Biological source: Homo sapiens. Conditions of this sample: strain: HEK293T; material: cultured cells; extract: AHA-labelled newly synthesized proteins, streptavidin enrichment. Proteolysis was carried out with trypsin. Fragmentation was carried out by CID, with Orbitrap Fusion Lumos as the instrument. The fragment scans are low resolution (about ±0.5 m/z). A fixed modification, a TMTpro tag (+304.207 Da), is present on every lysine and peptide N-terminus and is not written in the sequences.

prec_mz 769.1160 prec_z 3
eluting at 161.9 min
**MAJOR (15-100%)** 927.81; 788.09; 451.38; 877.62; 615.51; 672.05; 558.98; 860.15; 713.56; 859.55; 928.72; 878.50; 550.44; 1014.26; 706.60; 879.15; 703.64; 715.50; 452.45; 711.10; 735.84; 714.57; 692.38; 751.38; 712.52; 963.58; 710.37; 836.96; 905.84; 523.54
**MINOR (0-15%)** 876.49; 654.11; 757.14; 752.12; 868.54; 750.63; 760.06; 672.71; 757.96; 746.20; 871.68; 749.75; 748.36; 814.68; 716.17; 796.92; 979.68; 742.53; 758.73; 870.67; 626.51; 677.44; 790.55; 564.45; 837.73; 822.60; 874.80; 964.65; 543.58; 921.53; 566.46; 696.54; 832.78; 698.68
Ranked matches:
1. QILEDAAALISYYVK (highly likely, 90%)
Calculated mass: 2304.3226 Da
Error: +1.5 ppm
Matched intensity: 33%
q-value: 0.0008
Source protein: Paired amphipathic helix protein Sin3b (SIN3B, O75182)
Protein positions: 660-674
Species: Homo sapiens
Observed mass: 2304.326 Da
Order not shown by the fragments: Q1-A7
Annotation:
y1	451.38
y2	550.44
y3	713.56
y4	876.49
y5	963.58
b7^2	523.54
b8^2	558.98
b9^2	615.51
b10^2	672.05
b11^2	715.50
b12-18^2	788.09
y1+i	452.45
y3+i	714.57
y5+i	964.65